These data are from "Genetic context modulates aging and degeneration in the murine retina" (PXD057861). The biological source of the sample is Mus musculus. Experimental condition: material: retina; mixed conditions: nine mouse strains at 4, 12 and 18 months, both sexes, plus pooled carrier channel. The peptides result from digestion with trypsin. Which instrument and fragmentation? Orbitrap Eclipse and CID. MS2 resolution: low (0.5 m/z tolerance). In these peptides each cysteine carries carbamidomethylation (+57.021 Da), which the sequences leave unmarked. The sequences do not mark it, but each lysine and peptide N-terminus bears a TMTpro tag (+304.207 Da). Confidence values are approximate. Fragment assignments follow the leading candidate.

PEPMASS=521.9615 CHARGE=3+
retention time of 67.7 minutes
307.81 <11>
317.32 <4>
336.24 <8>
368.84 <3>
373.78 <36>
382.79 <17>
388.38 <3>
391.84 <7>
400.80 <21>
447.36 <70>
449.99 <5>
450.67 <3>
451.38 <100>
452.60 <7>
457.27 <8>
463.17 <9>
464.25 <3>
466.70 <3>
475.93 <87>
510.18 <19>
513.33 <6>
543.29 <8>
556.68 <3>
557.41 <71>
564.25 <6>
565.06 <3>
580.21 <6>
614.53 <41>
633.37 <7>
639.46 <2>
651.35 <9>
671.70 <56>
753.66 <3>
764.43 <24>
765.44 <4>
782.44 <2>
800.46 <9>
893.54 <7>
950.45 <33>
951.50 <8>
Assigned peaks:
  451.38 y1
  614.53 y2
  307.81 y2++
  336.24 y3++
  800.46 y4
  400.80 y4++
  457.27 y5++
  564.25 b2
  651.35 b3
  764.43 b4
  382.79 b4++
  893.54 b5
  447.36 b5++
  950.45 b6
  475.93 b6++
  557.41 b7++
  782.44 y4-H2O
  391.84 y4-H2O++
  633.37 b3-H2O
  373.78 b4-H2O++
  765.44 b4 13C
  951.50 b6 13C
Ranking:
* CVSIEGYK (0.99)
Modifications: only the fixed ones
Mass error: +0.2 ppm
Share of listed intensity explained: 80%
Bond coverage: 6 of 7
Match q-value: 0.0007
Organism: Mus musculus
Neutral mass: 1562.863 Da
Order not shown by the fragments: C1-V2